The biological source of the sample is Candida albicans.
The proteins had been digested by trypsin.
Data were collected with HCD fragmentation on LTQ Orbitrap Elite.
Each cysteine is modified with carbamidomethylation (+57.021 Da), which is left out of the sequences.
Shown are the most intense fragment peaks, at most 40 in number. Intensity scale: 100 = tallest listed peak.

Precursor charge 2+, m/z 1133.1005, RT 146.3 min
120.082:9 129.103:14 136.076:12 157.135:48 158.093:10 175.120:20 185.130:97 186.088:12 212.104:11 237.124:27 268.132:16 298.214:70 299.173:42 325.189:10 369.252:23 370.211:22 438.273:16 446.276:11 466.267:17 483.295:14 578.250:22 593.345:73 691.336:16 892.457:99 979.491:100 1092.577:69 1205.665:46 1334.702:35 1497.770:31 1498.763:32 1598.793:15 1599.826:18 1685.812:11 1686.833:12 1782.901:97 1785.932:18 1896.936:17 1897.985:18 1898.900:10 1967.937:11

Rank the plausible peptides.
1. AILANPSTYEILSPSDFGLTR: very strong, 99%

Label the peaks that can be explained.
y9 (979.491), y8 (892.457), b2 (185.130), y16 (1782.901), y5 (593.345), b3 (298.214), y10 (1092.577), a2 (157.135), y11 (1205.665), internal LAN (299.173), y12 (1334.702), y13+i (1498.763), y13 (1497.770), b4 (369.252), internal PSTYE (578.250), y1 (175.120), b5-NH3 (466.267), y17 (1896.936), y6-NH3 (691.336), b5 (483.295), internal AN (186.088), immonium Y (136.076), y4 (446.276), internal NP (212.104), y1-NH3 (158.093), immonium F (120.082)

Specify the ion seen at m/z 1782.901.
m/z 1782.901 corresponds to y16, i.e. the last 16 residues (PSTYEILSPSDFGLTR), charge 1+.